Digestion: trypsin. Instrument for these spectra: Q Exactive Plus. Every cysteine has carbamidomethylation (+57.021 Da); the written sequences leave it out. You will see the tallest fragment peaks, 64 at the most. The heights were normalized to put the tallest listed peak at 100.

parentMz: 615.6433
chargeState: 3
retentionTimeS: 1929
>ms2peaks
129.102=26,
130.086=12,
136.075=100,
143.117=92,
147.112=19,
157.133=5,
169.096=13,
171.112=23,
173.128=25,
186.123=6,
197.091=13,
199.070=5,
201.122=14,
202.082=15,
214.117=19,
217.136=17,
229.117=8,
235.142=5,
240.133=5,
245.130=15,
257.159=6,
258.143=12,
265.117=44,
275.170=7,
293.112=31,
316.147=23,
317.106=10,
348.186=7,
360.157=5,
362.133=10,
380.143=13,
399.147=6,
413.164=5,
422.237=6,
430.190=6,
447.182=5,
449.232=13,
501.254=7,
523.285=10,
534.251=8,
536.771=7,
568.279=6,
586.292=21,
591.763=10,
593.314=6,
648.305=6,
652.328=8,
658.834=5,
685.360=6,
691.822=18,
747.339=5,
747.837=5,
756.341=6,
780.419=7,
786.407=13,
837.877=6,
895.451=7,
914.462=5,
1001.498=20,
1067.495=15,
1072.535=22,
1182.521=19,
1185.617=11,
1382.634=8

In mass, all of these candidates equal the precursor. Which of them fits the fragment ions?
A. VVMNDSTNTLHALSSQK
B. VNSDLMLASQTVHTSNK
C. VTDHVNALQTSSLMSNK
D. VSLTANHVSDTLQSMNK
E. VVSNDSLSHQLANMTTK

Result: B, VNSDLMLASQTVHTSNK. Counting the matched b and y ions gives 4 for A, 15 for B, 4 for C, 1 for D and 3 for E.

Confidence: 0.99
Peak identities: y1-H2O (129.102); y1-NH3 (130.086); y1 (147.112); a2 (186.123); b2-NH3 (197.091); b2 (214.117); int(SDL) (316.147); int(NSD) (317.106); y3 (348.186); int(DLM) (360.157); b4-NH3 (399.147); int(NSDL) (430.190); y4 (449.232); y9^2+ (501.254); y10^2+ (536.771); y5-H2O (568.279); y5 (586.292); y11^2+ (593.314); y12^2+ (658.834); y6 (685.360); y7 (786.407); y8 (914.462); y9 (1001.498); y10 (1072.535); y11 (1185.617)
Likely co-fragmented peptide: AVYESLDGDDKETFQK (3+), giving b2 (171.112); y2 (275.170); y3 (422.237); y4 (523.285); y5 (652.328); y6 (780.419); y7 (895.451); y9 (1067.495); y10 (1182.521); y12 (1382.634)